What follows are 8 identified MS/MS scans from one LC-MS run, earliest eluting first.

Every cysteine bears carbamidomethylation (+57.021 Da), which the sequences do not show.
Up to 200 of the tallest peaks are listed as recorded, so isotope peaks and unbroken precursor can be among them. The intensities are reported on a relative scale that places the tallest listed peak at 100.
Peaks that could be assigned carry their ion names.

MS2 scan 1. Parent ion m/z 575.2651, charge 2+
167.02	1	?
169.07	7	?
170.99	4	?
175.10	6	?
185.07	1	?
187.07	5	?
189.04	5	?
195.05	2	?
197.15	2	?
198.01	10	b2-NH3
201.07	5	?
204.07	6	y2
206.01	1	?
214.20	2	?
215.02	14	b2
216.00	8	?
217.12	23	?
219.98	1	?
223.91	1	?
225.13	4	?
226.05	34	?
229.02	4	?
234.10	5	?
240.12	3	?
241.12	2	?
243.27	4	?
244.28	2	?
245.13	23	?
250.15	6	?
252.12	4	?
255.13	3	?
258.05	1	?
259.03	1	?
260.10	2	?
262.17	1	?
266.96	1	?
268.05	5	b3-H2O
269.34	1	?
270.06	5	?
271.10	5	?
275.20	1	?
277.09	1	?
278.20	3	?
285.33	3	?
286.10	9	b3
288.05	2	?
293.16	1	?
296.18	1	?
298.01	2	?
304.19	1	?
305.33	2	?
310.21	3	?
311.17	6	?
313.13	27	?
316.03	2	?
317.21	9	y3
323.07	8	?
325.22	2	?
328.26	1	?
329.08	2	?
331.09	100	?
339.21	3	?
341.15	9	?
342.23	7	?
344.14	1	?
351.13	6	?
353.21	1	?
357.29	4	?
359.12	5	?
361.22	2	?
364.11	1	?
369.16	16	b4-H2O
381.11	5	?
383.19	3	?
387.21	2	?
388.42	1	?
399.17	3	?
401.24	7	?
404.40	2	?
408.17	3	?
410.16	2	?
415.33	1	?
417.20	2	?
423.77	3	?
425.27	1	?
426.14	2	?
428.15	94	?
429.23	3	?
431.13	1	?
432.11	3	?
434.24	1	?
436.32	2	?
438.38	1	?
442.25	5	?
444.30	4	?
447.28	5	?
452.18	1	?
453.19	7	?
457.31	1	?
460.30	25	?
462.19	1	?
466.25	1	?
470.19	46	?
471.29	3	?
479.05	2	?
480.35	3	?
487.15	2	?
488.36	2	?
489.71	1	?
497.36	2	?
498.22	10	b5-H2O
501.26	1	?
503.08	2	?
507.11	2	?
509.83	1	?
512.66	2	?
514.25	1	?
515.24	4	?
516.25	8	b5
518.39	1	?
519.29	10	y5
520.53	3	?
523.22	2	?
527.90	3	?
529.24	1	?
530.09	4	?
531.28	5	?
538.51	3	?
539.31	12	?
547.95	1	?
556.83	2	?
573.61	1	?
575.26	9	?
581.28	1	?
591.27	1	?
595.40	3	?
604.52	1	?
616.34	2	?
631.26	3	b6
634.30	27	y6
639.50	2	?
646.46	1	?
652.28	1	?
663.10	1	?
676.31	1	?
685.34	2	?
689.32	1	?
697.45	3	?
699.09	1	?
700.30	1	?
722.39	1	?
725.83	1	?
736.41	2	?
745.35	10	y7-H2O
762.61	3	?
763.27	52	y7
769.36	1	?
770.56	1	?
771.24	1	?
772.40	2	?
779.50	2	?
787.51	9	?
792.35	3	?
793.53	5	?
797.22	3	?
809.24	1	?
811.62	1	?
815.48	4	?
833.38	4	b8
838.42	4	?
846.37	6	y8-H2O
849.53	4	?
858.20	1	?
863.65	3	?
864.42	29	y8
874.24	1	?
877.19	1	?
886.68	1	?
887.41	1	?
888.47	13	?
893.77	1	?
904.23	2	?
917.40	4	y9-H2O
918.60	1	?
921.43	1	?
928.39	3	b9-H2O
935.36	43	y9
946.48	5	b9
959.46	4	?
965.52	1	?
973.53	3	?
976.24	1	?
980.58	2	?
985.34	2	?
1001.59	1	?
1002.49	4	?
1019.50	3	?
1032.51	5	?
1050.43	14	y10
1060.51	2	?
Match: VDATEDSDLGK
How sure: 90%

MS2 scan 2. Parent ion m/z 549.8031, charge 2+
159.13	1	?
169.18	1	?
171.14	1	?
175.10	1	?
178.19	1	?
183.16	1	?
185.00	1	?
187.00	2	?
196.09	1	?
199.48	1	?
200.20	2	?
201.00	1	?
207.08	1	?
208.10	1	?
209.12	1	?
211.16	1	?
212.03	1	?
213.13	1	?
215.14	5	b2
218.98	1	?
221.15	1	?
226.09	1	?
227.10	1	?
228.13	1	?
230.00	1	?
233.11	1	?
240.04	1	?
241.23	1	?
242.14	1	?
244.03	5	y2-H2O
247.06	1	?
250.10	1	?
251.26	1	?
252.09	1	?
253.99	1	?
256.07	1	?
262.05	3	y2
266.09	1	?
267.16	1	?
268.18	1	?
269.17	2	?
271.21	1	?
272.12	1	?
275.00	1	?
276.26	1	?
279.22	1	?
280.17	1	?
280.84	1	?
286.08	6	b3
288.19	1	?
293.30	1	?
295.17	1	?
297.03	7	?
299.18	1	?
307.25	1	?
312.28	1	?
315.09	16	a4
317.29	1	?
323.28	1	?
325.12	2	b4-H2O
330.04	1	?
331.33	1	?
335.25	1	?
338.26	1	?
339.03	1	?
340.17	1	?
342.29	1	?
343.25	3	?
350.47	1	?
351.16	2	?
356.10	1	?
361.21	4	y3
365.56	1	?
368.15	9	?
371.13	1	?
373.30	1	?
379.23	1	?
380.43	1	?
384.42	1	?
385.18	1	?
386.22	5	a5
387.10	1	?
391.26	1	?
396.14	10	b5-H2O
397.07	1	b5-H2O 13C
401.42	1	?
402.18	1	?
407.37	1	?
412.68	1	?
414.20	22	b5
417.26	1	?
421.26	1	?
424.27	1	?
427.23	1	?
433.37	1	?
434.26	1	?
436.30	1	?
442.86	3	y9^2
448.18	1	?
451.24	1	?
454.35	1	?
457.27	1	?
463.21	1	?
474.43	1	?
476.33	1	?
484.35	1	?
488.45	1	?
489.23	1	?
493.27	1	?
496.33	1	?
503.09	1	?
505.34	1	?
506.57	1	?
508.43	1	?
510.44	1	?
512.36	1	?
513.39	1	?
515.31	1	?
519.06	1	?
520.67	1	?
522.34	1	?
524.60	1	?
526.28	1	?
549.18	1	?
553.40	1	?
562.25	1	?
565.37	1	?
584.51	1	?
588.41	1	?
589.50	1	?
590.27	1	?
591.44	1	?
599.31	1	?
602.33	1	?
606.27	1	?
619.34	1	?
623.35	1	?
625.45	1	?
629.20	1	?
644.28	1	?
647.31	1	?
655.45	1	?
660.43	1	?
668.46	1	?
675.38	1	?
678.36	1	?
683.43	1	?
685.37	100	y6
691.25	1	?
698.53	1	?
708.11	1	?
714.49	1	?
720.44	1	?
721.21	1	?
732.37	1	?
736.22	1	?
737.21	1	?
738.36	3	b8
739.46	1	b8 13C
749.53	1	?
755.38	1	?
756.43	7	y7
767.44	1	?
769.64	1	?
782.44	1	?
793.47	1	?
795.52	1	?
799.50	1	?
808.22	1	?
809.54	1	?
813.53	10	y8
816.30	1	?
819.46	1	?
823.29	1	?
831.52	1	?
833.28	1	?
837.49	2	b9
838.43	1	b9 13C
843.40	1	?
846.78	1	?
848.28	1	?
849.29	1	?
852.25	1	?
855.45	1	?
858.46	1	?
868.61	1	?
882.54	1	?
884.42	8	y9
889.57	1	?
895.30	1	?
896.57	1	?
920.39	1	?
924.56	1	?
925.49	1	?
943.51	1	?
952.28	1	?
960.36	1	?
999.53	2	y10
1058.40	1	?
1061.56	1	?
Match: VDAGAPNIVSR
How sure: 99%

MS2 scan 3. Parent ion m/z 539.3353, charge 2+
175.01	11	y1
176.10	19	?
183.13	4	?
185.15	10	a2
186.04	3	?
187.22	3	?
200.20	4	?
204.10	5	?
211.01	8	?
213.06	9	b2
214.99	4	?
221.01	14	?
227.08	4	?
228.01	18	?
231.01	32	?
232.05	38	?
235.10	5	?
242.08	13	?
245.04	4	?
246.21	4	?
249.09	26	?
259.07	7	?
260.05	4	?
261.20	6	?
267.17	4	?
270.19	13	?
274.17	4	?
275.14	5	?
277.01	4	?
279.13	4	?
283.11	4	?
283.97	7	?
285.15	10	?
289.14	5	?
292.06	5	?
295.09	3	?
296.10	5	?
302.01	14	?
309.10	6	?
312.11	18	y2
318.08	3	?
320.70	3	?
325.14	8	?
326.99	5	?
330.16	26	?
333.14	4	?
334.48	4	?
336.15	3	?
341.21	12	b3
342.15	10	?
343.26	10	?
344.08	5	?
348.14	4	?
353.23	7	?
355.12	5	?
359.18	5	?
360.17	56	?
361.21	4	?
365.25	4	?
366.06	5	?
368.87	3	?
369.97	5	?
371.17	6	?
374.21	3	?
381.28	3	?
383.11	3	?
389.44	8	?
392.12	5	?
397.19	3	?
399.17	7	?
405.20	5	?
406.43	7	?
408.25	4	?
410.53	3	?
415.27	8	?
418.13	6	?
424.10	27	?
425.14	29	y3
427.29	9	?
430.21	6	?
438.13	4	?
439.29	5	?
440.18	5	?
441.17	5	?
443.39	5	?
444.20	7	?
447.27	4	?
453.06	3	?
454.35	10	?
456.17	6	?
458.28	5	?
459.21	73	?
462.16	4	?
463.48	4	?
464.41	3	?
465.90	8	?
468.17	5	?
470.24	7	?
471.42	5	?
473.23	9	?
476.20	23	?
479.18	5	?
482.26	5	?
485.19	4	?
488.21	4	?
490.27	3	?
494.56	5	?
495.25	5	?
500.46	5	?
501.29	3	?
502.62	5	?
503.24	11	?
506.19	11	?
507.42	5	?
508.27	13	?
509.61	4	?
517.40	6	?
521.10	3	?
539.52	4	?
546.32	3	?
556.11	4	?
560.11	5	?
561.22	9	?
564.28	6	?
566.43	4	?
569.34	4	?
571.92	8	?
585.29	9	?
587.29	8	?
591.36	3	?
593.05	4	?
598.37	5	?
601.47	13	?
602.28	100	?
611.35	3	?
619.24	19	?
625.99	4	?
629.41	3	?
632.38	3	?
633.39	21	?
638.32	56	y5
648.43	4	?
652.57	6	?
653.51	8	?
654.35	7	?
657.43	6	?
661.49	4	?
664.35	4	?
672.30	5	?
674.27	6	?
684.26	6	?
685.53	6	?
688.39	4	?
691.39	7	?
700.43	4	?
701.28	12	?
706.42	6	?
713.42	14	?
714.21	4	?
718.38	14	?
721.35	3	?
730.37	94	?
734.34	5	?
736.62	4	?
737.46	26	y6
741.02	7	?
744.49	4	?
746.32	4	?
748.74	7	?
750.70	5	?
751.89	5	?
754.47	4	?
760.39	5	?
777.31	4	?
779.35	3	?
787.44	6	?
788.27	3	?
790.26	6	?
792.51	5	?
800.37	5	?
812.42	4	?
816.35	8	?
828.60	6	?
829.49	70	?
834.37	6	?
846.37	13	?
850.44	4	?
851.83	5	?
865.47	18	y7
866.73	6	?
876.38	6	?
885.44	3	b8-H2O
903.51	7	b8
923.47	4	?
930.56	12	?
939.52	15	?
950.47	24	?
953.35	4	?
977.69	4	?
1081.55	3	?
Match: VLQVNVLHR
How sure: 90%

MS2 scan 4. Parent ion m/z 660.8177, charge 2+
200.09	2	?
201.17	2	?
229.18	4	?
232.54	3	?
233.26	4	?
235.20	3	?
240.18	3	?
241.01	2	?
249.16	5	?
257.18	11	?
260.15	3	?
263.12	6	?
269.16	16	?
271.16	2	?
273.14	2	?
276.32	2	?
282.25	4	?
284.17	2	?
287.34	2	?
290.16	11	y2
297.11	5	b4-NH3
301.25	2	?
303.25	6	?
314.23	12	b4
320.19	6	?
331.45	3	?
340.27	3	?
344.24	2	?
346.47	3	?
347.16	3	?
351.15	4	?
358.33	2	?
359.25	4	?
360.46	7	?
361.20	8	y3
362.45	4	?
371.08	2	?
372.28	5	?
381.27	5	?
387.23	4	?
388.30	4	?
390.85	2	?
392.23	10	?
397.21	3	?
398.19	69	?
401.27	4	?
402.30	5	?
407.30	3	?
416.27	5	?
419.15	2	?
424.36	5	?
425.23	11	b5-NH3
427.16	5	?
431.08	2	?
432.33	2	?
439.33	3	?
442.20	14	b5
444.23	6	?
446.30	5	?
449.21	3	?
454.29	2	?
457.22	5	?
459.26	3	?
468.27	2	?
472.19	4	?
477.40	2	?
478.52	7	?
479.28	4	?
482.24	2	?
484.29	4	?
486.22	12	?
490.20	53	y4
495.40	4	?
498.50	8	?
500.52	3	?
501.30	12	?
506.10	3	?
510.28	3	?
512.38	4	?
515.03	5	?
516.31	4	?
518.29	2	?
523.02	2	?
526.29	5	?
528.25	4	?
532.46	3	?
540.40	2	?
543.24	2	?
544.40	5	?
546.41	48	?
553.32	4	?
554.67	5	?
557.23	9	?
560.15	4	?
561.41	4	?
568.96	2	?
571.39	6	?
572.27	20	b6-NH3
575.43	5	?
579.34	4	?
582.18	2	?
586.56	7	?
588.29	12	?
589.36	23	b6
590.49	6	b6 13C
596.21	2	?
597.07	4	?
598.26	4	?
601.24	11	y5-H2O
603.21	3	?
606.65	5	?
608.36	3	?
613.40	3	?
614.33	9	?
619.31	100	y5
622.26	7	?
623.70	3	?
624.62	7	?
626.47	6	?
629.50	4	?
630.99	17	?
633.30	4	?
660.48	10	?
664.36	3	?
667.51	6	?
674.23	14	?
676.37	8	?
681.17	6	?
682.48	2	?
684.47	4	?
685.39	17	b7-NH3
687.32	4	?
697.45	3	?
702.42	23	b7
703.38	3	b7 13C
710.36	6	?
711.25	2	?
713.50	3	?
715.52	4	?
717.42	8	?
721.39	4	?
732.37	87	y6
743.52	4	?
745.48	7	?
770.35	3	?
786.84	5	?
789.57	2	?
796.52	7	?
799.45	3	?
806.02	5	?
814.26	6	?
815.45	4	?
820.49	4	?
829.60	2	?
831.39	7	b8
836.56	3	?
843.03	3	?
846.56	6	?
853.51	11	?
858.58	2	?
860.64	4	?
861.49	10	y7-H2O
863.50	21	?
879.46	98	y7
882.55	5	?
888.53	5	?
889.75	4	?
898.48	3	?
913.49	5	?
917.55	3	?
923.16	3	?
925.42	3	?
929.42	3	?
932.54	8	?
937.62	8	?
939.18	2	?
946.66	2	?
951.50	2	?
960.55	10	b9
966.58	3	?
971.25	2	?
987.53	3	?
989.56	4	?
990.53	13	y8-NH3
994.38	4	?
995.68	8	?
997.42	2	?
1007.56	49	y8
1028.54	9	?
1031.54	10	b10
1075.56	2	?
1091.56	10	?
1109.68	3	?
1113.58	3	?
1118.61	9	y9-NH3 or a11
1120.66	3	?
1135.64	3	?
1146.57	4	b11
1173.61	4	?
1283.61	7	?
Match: GGAQQFIEEADR
How sure: 99%

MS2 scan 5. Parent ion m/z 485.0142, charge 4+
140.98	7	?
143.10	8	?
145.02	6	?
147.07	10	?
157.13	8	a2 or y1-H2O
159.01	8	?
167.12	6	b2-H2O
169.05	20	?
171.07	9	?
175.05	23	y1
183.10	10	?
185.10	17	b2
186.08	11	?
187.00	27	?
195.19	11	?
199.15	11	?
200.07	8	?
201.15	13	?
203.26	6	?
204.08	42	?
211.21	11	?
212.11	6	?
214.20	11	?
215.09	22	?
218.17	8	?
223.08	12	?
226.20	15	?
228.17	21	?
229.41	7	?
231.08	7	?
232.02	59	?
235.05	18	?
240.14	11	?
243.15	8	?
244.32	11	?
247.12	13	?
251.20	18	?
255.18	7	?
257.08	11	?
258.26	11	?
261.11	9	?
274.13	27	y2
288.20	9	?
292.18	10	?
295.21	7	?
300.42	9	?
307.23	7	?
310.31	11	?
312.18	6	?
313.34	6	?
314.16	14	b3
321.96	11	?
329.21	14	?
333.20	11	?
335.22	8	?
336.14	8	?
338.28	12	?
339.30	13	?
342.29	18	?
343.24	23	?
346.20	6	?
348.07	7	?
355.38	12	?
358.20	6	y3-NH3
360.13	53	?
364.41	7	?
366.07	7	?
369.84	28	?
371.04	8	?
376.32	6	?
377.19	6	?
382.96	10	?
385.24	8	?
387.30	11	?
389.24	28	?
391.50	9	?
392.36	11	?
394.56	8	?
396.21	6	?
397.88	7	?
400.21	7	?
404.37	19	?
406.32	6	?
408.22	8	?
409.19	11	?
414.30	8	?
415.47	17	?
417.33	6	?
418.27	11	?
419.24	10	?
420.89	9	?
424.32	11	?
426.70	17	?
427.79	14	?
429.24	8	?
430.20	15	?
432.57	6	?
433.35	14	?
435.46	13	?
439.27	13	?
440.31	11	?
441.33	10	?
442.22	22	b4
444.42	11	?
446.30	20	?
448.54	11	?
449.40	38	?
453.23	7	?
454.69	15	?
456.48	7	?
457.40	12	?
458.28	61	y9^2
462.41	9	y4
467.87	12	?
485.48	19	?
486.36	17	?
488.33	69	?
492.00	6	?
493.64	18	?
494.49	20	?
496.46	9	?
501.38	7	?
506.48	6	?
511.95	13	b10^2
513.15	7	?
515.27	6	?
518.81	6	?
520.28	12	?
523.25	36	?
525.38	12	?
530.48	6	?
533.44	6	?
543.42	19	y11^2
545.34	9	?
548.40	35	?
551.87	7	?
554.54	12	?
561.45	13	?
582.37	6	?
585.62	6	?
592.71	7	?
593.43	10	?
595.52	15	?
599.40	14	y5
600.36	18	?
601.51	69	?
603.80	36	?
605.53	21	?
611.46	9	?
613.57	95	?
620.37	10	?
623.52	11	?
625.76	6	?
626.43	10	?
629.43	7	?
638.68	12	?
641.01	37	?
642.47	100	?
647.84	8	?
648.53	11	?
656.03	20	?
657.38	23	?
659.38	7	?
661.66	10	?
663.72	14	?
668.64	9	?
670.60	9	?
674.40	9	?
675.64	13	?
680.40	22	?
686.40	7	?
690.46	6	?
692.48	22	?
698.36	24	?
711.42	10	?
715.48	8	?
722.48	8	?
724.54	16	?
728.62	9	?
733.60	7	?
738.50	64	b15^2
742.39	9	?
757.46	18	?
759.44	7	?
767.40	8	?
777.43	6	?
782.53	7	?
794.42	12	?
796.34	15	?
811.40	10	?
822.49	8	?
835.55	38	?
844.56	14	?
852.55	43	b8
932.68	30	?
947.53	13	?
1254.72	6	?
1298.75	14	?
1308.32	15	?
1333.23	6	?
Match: IAEKPAELVAGMGAHSTVR
How sure: 99%

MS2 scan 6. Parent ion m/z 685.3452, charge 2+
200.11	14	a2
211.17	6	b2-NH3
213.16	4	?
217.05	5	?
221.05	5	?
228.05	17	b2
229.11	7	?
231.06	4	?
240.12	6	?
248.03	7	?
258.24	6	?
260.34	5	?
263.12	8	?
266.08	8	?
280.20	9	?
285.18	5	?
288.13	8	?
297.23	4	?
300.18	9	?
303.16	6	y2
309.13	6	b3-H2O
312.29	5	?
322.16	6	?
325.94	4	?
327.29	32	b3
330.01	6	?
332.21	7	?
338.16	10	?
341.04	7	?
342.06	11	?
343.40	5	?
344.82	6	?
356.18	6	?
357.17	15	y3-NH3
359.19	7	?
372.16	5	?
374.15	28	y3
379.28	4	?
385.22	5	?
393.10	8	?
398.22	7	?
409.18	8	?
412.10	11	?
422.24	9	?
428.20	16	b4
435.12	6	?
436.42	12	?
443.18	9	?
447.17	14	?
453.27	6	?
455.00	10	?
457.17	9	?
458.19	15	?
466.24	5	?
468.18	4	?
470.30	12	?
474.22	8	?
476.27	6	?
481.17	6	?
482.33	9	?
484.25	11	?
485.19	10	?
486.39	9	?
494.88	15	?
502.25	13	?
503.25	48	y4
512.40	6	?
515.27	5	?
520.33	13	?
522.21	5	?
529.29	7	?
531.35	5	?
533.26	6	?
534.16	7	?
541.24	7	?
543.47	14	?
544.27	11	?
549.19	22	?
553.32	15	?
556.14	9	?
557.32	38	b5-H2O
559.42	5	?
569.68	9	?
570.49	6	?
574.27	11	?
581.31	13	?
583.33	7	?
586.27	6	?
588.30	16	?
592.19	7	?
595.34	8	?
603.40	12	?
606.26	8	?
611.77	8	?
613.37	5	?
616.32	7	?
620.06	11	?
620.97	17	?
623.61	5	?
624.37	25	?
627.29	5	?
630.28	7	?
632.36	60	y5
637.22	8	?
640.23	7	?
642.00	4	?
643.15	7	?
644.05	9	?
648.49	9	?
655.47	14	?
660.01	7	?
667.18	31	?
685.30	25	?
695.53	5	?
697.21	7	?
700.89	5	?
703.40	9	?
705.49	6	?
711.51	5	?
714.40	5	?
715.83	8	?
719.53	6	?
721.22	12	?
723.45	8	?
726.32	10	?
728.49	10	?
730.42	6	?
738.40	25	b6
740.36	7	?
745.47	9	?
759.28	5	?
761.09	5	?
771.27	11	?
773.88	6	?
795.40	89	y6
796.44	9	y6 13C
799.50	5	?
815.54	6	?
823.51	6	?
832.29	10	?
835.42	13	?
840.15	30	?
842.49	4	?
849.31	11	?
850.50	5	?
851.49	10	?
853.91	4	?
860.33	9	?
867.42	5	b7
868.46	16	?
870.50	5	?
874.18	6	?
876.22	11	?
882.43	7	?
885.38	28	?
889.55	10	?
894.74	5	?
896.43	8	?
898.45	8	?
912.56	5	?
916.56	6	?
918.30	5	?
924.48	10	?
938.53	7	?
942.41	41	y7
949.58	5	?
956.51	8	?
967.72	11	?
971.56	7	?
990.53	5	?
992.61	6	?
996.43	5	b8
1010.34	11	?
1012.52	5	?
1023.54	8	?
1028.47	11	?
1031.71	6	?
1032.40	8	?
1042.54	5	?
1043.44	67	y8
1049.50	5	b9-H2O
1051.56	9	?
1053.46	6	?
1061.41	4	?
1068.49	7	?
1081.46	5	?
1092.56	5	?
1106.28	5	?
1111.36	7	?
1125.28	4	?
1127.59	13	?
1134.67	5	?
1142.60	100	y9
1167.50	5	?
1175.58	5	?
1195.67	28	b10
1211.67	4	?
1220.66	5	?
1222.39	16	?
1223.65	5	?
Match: NIVTFYEEAQR
How sure: 99%

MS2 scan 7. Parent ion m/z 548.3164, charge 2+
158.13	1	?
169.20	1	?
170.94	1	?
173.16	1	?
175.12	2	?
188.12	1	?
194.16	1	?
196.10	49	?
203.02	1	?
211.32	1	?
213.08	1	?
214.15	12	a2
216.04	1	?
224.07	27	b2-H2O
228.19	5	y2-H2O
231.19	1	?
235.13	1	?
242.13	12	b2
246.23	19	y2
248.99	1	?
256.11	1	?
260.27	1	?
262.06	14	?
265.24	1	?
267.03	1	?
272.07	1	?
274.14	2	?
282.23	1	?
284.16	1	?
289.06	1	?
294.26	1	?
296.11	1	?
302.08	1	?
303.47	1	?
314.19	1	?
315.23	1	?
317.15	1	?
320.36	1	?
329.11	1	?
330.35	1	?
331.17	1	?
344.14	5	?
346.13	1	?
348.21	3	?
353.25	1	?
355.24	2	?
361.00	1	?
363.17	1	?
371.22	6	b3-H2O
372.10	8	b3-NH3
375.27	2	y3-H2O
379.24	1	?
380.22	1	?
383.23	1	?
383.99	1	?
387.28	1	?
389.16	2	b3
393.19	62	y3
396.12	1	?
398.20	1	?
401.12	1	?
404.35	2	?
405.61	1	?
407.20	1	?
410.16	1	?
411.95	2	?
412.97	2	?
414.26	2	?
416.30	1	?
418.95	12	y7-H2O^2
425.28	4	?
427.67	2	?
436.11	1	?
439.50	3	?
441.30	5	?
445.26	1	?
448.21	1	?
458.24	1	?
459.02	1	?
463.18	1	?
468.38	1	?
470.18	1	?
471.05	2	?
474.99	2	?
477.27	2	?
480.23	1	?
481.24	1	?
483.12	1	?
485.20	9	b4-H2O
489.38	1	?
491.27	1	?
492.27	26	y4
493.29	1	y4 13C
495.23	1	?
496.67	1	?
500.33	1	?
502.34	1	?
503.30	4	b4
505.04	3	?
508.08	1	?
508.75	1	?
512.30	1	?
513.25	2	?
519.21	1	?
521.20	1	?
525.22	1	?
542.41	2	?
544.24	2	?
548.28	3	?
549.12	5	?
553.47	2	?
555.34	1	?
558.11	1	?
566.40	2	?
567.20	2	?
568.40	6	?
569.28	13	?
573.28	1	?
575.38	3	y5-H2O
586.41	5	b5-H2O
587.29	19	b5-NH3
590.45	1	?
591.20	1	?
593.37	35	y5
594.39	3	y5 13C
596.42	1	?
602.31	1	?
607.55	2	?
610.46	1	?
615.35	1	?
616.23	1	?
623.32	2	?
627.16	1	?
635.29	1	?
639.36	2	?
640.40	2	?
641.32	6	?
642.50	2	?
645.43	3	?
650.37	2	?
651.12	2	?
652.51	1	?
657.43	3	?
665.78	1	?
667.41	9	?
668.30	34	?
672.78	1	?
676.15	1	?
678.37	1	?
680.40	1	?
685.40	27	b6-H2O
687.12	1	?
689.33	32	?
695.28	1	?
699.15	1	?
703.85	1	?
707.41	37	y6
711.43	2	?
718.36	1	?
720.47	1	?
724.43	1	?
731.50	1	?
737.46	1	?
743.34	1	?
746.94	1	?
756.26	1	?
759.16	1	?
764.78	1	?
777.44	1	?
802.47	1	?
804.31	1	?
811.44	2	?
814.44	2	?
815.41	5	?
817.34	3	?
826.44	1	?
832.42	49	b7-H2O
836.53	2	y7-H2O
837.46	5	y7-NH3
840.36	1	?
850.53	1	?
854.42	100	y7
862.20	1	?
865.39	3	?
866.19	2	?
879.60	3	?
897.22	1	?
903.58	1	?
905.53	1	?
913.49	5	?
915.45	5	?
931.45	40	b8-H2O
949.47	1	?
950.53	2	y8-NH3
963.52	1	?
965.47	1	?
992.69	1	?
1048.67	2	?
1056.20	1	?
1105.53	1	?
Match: QIFNTVFVK
How sure: 99%

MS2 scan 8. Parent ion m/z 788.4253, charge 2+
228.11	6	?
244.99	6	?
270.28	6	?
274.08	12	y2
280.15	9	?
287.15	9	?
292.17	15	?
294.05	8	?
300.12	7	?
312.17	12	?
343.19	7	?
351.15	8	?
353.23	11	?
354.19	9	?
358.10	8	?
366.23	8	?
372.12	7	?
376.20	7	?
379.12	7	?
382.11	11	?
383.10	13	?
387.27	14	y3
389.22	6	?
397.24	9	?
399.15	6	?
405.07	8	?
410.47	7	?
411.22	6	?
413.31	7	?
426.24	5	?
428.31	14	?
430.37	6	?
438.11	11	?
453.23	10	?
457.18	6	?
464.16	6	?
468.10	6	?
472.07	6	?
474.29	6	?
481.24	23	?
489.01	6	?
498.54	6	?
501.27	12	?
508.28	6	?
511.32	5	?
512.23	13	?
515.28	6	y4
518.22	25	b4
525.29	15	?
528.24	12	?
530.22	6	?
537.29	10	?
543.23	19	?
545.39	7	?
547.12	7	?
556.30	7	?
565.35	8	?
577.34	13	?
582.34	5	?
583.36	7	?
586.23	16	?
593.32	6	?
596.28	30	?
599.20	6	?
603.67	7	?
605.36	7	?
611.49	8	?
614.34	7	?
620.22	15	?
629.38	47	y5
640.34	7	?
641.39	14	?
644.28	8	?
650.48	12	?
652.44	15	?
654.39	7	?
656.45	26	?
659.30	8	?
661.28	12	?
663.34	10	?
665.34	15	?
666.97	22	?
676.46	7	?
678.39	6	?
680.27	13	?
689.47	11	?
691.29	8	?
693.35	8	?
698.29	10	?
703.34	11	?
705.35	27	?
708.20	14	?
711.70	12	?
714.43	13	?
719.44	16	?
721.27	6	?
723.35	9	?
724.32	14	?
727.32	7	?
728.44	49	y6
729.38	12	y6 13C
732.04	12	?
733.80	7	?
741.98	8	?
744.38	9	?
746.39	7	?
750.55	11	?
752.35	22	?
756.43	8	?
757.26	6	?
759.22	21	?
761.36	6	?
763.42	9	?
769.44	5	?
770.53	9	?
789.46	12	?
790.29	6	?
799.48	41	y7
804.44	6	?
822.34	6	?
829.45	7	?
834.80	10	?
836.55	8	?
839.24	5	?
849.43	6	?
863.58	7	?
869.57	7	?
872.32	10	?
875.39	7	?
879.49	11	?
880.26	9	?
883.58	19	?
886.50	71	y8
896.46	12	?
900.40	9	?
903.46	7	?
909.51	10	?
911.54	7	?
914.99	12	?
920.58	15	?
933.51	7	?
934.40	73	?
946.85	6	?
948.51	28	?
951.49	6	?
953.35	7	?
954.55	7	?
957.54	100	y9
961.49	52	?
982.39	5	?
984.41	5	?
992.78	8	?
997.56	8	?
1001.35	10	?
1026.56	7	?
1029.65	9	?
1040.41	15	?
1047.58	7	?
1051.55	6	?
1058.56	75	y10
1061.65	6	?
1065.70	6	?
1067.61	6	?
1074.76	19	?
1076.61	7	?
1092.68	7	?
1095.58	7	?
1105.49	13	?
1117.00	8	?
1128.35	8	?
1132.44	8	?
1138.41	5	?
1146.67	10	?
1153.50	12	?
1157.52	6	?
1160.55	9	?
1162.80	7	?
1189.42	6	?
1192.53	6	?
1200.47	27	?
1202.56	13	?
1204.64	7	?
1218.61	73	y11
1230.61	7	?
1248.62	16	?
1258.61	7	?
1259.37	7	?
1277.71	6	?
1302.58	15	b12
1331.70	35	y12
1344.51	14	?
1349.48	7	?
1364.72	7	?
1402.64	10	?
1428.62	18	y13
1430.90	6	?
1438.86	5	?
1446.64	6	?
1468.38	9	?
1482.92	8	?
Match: FPLCTASAVNQLVR
How sure: 99%

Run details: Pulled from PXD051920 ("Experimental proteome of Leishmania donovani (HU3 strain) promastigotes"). Material from Leishmania donovani was analysed. Sample details: strain: HU3; material: promastigote cells; time: mid-logarithmic growth phase; medium: RPMI with 10% fetal bovine serum and hemin. Enzyme used for proteolysis: trypsin. Spectrometer: LTQ Orbitrap Velos. Fragments were measured at unit resolution, so match them within 0.5 m/z.